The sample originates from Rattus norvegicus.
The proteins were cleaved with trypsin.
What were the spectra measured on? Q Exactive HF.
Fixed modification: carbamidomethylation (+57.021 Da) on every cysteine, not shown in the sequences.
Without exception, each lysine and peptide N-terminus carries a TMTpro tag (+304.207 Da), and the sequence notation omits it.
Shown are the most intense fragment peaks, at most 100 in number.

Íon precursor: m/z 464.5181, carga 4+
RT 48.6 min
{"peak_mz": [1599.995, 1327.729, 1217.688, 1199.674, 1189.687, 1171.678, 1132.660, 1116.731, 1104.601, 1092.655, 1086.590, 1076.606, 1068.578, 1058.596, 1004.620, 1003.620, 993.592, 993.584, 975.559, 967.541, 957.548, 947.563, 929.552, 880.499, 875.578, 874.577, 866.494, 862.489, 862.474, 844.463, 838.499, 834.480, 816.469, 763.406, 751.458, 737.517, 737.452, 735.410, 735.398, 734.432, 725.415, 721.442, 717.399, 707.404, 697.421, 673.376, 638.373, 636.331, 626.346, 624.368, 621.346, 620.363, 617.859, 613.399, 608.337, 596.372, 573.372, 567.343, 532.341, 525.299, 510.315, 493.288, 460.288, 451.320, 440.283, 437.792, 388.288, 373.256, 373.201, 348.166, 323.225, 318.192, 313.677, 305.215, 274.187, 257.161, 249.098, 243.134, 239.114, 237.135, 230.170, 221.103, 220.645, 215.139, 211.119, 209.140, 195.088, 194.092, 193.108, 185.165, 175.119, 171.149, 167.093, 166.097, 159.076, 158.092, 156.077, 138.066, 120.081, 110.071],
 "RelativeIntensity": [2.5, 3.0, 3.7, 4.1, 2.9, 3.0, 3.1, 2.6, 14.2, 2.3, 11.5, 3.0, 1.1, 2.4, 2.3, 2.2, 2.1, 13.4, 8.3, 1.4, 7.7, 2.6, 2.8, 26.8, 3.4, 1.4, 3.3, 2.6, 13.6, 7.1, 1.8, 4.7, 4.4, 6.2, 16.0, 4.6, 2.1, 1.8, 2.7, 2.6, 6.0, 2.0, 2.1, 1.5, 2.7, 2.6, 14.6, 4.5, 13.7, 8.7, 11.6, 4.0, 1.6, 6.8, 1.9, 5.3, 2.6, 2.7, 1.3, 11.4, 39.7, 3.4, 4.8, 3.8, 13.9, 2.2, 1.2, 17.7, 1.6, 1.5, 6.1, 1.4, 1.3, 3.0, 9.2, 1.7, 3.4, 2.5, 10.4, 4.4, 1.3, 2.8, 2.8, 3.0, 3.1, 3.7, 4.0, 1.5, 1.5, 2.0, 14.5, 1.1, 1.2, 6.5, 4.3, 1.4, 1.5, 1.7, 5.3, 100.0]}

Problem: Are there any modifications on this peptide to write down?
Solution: None.

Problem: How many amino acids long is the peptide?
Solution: Peptide length = 13 residues.

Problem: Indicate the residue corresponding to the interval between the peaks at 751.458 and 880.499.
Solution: For a gap of 129.041, the match is glutamate (E), with residue mass 129.043.

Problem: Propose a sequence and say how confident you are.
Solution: HTGYVIELQHVVR
Confidence: 0.99

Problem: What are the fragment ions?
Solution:
mz,ion
110.071,Imm-H
158.092,y1-NH3
159.076,internal TG
175.119,y1
209.140,internal HV-CO
215.139,internal IE-CO
237.135,internal HV
243.134,internal IE
257.161,y2-NH3
274.187,y2
305.215,whole tag
373.201,b4-H2O++
373.256,y3
493.288,y4-NH3
510.315,y4
621.346,y5-NH3
638.373,y5
673.376,b9++
734.432,y6-NH3
735.410,a4
751.458,y6
763.406,b4
834.480,a5
844.463,b5-H2O
862.474,b5
862.489,y7-H2O
880.499,y7
947.563,a6
957.548,b6-H2O
975.559,b6
993.584,y8
1076.606,a7
1086.590,b7-H2O
1092.655,y9
1104.601,b7
1189.687,a8
1199.674,b8-H2O
1217.688,b8
1327.729,b9-H2O
Likely co-fragmented peptide: KHEEFIATIR, charge 4, m/z 463.78; its peaks: y4 460.288, y5 573.372, b2 874.577, b3 1003.620, b4 1132.660